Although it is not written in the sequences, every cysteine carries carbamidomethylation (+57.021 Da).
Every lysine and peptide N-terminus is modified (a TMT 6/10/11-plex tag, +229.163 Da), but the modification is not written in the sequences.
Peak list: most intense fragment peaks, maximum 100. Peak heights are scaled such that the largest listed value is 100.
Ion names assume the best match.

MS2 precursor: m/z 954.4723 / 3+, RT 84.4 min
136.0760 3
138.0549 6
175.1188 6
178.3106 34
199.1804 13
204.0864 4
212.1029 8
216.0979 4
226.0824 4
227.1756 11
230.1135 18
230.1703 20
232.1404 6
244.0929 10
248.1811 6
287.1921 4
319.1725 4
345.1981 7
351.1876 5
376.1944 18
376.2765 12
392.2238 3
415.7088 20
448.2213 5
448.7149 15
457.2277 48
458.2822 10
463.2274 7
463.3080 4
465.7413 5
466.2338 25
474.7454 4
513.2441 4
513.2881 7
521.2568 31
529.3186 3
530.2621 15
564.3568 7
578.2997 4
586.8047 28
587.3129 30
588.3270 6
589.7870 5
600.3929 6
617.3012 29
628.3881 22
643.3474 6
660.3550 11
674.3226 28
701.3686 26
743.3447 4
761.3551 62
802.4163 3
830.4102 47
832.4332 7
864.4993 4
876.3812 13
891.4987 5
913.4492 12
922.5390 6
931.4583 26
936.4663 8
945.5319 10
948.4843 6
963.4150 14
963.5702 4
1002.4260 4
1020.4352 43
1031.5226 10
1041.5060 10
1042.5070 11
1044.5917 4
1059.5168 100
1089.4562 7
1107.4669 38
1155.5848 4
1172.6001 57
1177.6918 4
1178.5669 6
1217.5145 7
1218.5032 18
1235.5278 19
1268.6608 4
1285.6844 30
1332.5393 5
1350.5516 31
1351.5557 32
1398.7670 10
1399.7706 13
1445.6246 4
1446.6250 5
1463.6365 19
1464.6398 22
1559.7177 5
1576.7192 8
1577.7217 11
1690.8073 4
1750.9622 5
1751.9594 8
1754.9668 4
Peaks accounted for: y1+ +R 175.1188, y2+ +G 232.1404, y3+ +S 319.1725, y4+ +G 376.1944, y5+ +S 463.2274, y7+ +PG 617.3012, y8+ +G 674.3226, y9+ +S 761.3551, y10+ +D 876.3812, y11+ +S 963.4150, y12+ +G 1020.4352, y13+ +S 1107.4669, y14+ +Q 1235.5278, y15+ +D 1350.5516, y16+ +L 1463.6365, y17+ +I 1576.7192, b1+ +D 345.1981, b2+ +I 458.2822, b4+ +EN 701.3686, b5+ +E 830.4102, b6+ +T 931.4583, b7+ +Q 1059.5168, b8+ +I 1172.6001, b9+ +I 1285.6844, b10+ +I 1398.7670, y9-H2O+ 743.3447, y12-H2O+ 1002.4260, y13-H2O+ 1089.4562, y14-H2O+ 1217.5145, y14-NH3+ 1218.5032, y15-H2O+ 1332.5393, y16-H2O+ 1445.6246, b6-H2O+ 913.4492, b7-H2O+ 1041.5060, b8-NH3+ 1155.5848, b9-NH3+ 1268.6608, a5+ 802.4163, a7+ 1031.5226, int. II-CO 199.1804, int. GPG 212.1029, int. QS 216.0979, int. EN-H2O 226.0824, int. II 227.1756, int. TQ 230.1135, int. EN 244.0929, whole tag 230.1703, b7-H2O+ M+1 1042.5070, y15+ M+1 1351.5557, b10+ M+1 1399.7706, y16-H2O+ M+1 1446.6250, y16+ M+1 1464.6398, y17+ M+1 1577.7217
Best hit: DIENETQIIILDQSGSDSGPGSGSGR
Certainty: 99%
Chemical formula: C114[13C]4H194N33[15N]O48 | Calculated mass: 2860.3889 Da | Error: +2.1 ppm | Share of listed intensity explained: 66% | Backbone bonds with an ion: 23 of 25 | Residues the ladder does not order: E3-N4, P20-G21

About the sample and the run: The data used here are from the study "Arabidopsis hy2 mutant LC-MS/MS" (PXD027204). Sample source (organism): Arabidopsis thaliana. Sample details: strain: Col-4; material: seedlings; genotype: wild type; medium: half-strength Murashige and Skoog, 1% sucrose, agar; fraction: 5. Digestion: trypsin. MS instrument: Orbitrap Fusion Lumos | fragmentation: HCD.